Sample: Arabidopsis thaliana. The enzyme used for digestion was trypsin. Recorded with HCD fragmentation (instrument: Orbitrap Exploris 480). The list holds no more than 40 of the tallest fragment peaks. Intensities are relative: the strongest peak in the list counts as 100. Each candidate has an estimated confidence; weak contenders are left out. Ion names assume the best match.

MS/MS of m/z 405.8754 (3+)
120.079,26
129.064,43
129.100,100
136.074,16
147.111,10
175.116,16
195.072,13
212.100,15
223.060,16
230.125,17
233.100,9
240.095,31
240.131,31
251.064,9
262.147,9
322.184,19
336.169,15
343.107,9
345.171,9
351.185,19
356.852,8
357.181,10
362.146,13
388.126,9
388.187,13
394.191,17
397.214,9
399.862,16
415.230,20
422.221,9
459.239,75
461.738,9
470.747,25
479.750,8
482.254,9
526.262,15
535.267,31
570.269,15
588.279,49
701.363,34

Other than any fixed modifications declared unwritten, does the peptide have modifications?
The answer is no.

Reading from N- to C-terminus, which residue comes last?
Phenylalanine [F].

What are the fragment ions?
y(2) +RF at 322.184, y(3) +H at 459.239, y(3)++ at 230.125, y(4) +E at 588.279, y(5) +L at 701.363, y(5)++ at 351.185, y(6)++ +K at 415.230, y(7)++ +E at 479.750, y(4)-H2O at 570.269, y(7)-H2O++ at 470.747, y(8)-NH3++ at 535.267, b(2)-H2O at 240.095, prec-H2O+++ at 399.862, imm F at 120.079

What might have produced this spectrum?
EQEKLEHRF
Probability: 99%

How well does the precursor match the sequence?
The calculated m/z equals 405.8754; accordingly, the error equals 0.0 ppm.